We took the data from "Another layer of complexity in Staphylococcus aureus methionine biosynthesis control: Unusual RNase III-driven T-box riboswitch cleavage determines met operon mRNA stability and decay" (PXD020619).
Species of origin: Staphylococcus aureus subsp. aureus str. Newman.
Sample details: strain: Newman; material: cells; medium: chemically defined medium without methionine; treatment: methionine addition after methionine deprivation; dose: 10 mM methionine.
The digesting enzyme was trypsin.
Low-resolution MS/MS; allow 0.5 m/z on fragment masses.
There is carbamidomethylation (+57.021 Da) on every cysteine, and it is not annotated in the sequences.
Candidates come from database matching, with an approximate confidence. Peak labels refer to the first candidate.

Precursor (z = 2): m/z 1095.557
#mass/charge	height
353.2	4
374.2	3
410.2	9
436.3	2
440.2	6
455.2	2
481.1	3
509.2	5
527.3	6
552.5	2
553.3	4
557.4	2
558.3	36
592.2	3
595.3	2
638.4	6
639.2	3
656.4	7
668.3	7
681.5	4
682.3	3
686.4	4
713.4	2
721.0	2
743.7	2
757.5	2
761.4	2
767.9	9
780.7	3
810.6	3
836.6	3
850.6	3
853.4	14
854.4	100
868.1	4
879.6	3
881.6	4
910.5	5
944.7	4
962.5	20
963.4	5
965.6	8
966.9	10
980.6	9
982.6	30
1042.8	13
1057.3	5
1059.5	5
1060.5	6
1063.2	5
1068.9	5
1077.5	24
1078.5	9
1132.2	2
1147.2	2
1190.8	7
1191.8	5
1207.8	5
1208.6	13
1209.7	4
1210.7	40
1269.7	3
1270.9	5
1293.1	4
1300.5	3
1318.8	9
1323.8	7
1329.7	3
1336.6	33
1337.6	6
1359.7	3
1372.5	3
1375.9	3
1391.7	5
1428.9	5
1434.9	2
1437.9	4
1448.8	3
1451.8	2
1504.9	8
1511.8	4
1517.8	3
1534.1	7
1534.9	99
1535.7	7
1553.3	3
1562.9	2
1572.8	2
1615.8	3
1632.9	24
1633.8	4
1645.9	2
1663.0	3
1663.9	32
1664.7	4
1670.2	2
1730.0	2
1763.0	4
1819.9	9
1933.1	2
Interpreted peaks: 558.3: y4+, 686.4: y5+ +Q, 757.5: y6+ +A, 854.4: y7+ +P, 982.6: y8+ +Q, 1210.7: y10+ +DI, 1323.8: y11+ +I, 1437.9: y12+ +N, 1534.9: y13+ +P, 767.9: y13++, 1663.9: y14+ +E, 1763.0: y15+ +V, 1819.9: y16+ +G, 910.5: y16++, 1933.1: y17+ +L, 966.9: y17++, 527.3: b5+, 656.4: b6+ +E, 980.6: b9+ +PNI, 1208.6: b11+ +DI, 1336.6: b12+ +Q, 1504.9: b14+ +PA, 1632.9: b15+ +Q, 1730.0: b16+ +P, 836.6: y7-H2O+, 965.6: y8-NH3+, 1517.8: y13-NH3+, 1645.9: y14-H2O+, 353.2: b3-H2O+, 410.2: b4-H2O+, 638.4: b6-H2O+, 850.6: b8-NH3+, 962.5: b9-H2O+, 1077.5: b10-H2O+, 1318.8: b12-H2O+, 1615.8: b15-NH3+, 639.2: b6-H2O+ isotope, 963.4: b9-H2O+ isotope, 1209.7: b11+ isotope, 1337.6: b12+ isotope, 1535.7: y13+ isotope, 1633.8: b15+ isotope
Call: EQLGVEPNIDIQPAQPFER(+10)
Est. probability: 99%
Next best: nothing close
Mods: a heavy SILAC label on R19
Precursor neutral mass: 2189.099 Da
Order not fixed by the main ion series: E1-Q2, D10-I11, F17-R19